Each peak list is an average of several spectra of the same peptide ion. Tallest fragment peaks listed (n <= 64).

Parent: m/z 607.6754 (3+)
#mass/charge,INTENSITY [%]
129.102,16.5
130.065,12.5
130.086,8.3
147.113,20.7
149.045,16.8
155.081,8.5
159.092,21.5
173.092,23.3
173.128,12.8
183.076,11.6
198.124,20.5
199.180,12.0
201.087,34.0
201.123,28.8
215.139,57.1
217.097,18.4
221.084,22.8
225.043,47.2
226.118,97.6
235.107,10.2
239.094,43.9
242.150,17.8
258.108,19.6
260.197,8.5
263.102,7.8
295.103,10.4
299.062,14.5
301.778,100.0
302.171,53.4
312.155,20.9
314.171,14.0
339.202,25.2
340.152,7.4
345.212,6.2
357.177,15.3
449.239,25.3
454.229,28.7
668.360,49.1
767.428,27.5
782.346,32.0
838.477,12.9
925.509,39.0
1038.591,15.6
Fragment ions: 147.113 -> y1 +K, 260.197 -> y2 +L, 838.477 -> y8, 925.509 -> y9 +S, 1038.591 -> y10 +I, 201.087 -> b2 +EA, 314.171 -> b3 +I, 129.102 -> y1-H2O, 130.086 -> y1-NH3, 183.076 -> b2-H2O, 173.092 -> a2
Sequence: EAIIQEVISGGHDLVLK, probable, 90%
Modified residues: none | Chemical formula: C81H137N21O26 | Theoretical neutral mass: 1820.0044 Da | Intensity explained: 19% | Organism: Escherichia coli | Stretches of unproven order: E1-A2, I4-V7, G10-V15

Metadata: Sample: Escherichia coli. Ion dissociation was performed by HCD.